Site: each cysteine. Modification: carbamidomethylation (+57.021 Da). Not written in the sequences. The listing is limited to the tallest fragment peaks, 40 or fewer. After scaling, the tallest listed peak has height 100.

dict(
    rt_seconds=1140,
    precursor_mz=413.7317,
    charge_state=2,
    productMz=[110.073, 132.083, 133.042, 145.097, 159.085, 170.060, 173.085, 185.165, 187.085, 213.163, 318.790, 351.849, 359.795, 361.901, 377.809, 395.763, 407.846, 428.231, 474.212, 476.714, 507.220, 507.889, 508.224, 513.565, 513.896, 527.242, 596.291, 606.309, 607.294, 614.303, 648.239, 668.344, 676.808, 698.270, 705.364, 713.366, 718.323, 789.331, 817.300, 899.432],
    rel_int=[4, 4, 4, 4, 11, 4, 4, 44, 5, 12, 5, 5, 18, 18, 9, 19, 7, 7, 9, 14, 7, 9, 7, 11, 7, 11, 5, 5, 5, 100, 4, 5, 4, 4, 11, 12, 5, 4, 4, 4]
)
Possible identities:
  LVWSGHK [probable, 85%]
PTMs: none; Monoisotopic mass: 825.4497 Da; Precursor error: -1.1 ppm; Share of listed intensity explained: 43%; Cleavages seen: 3 of 6; Taxon: Actinidia chinensis; Order not shown by the fragments: S4-K7
Ion assignments: 614.303 y5; 185.165 a2; 213.163 b2; 713.366 y6; 428.231 y4; 596.291 y5-H2O; 110.073 Imm-H

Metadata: organism=Actinidia chinensis. Extracellular vesicles (pollensomes) were isolated from the medium of kiwi pollen germinated in vitro and profiled by proteomics. The aim was to characterise the vesicle proteome and its markers such as ALIX homolog. EVs pelleted by ultracentrifugation (100000 g) from germination medium, lysed in RIPA, S-trap trypsin digestion, RP-HPLC (C18 microflow) on TripleTOF 6600+, data-dependent acquisition (Top 30). Experimental condition: material: extracellular vesicles from pollen; treatment: germinated pollen; medium: germination medium (10% sucrose, boric acid, calcium nitrate). The proteins had been digested by trypsin. Instrument of acquisition: TripleTOF 6600.